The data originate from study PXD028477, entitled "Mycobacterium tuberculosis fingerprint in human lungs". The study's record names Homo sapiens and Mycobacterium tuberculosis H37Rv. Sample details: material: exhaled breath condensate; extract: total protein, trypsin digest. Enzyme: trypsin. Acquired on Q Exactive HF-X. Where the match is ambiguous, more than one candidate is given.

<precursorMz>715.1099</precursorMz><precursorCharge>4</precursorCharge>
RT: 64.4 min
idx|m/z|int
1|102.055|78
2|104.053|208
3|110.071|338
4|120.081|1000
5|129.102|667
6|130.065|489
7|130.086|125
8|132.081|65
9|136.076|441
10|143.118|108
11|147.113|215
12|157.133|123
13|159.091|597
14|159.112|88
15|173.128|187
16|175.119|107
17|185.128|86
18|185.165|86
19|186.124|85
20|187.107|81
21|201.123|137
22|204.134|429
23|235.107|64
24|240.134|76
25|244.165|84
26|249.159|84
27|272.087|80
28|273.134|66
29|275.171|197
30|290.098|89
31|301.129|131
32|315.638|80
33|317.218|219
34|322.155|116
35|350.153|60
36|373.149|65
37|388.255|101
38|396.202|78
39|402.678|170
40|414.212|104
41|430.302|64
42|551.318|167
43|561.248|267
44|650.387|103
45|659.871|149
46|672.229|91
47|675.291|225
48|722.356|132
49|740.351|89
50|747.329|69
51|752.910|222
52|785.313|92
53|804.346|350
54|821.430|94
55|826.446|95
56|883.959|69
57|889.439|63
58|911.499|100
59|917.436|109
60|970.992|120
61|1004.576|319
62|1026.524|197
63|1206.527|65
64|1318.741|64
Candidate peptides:
- HYLM[+15.9949]WGLSSDFWGEKPNLSYIIGK | 99%
Error: +5.6 ppm
Explained intensity: 71%
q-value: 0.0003
Species: Homo sapiens
Precursor neutral mass: 2856.410 Da
Fragment ions:
147.113 y1+
204.134 y2+
317.218 y3+
159.112 y3++
430.302 y4+
1004.576 y9+
1318.741 y12+
659.871 y12++
752.910 y13++
826.446 y14++
883.959 y15++
970.992 y17++
301.129 b2+
414.212 b3+
561.248 b4+
747.329 b5+
804.346 b6+
402.678 b6++
917.436 b7+
1206.527 b10+
129.102 y1-H2O+
130.086 y1-NH3+
186.124 y2-H2O+
187.107 y2-NH3+
396.202 b3-H2O+
740.351 b6-CH4SO+
273.134 a2+
889.439 a7+
173.128 int. LS-CO
201.123 int. LS
272.087 int. SSD-H2O
290.098 int. SSD
373.149 int. WGE
102.055 immonium E
104.053 immonium M
110.071 immonium H
120.081 immonium F
136.076 immonium Y
159.091 immonium W